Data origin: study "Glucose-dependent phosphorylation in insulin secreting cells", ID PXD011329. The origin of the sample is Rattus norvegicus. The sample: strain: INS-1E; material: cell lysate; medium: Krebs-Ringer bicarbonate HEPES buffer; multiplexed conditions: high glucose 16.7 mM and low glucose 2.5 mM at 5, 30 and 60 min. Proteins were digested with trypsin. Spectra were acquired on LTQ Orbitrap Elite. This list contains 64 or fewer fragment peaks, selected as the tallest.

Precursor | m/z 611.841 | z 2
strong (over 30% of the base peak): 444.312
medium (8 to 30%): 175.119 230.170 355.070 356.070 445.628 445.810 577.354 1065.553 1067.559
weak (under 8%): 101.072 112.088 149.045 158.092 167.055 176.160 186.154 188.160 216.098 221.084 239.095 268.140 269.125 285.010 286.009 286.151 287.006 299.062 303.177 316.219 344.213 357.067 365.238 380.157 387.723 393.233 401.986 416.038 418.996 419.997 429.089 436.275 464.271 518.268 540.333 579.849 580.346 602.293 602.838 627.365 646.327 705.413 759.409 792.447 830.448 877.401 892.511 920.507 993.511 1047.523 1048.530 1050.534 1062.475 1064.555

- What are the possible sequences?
  1) [+229.1629]-YALQSQQR (99%)

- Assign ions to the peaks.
  y1 175.12
y2 303.18
y4 518.27
y5 646.33
y6 759.41
y7 830.45
b1 393.23
b2 464.27
b3 577.35
b4 705.41
b5 792.45
b6 920.51
y1-NH3 158.09
y2-NH3 286.15
a1 365.24
a2 436.28
a6 892.51
p-H2O²⁺ 602.84
immonium Q 101.07
immonium R-NH3 112.09
whole tag 230.17

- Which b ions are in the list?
  b1, b2, b3, b4, b5 and b6.

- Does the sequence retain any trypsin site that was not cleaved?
  Count: 0.

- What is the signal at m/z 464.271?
  For m/z 464.271, the assignment is b2: the first 2 residues (YA), charge 1+.

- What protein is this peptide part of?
  3-ketoacyl-CoA thiolase, mitochondrial (Acaa2, P13437), residues 182 to 189.